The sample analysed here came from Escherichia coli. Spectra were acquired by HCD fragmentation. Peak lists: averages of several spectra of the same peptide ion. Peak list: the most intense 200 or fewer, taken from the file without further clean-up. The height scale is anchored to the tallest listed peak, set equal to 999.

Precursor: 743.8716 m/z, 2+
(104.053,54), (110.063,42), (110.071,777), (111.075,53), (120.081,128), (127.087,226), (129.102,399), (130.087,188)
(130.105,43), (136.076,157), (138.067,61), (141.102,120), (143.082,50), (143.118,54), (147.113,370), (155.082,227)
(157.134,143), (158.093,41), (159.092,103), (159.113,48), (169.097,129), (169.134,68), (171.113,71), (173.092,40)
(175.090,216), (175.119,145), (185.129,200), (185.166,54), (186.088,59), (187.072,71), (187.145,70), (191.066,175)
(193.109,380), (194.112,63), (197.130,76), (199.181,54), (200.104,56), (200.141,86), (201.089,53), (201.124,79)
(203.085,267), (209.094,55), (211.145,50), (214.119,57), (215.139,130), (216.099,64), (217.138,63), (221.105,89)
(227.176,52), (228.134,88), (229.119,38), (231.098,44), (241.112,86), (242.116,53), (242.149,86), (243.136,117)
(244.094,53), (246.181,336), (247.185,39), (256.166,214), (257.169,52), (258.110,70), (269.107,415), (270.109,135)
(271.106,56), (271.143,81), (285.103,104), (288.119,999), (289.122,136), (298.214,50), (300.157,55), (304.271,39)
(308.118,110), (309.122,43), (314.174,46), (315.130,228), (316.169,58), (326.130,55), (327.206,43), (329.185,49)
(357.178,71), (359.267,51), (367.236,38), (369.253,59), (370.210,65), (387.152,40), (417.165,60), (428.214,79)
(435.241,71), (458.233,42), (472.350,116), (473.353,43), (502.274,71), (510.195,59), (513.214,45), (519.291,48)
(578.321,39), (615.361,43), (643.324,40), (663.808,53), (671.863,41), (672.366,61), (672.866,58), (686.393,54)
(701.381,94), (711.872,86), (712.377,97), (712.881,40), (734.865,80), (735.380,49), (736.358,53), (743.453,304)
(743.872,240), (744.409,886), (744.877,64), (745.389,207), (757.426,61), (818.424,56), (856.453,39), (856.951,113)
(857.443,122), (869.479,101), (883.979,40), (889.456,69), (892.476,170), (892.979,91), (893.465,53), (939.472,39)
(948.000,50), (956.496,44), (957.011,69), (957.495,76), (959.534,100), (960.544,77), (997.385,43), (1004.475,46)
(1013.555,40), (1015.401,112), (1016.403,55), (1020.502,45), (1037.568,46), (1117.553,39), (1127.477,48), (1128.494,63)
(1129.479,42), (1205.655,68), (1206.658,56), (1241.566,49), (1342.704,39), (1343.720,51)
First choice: HMGW(+15.99)TEAADLIVK
Est. probability: 0.98
Also possible: none in contention
Elemental formula: C66H103N17O20S
Intensity explained: 28%
Cleavages seen: 7 of 12
Protein: Isocitrate dehydrogenase [NADP] (icd, P08200)
Peak labels:
104.053 → Imm-M
110.071 → Imm-H
111.075 → Imm-H isotope
129.102 → y1-H2O
130.087 → y1-NH3
130.105 → y1-H2O isotope
147.113 → y1
159.092 → Imm-W
241.112 → a2
246.181 → y2
247.185 → y2 isotope
258.110 → internal AAD
269.107 → b2
270.109 → b2 isotope
300.157 → internal ADL
308.118 → b3-H2O
309.122 → b3-H2O isotope
326.130 → b3
359.267 → y3
387.152 → internal EAAD
472.350 → y4
473.353 → y4 isotope
510.195 → b4-H2O
734.865 → p-H2O++
743.872 → p++
959.534 → y9
960.544 → y9 isotope
997.385 → b9-H2O
1015.401 → b9
1016.403 → b9 isotope
1128.494 → b10
1129.479 → b10 isotope
1241.566 → b11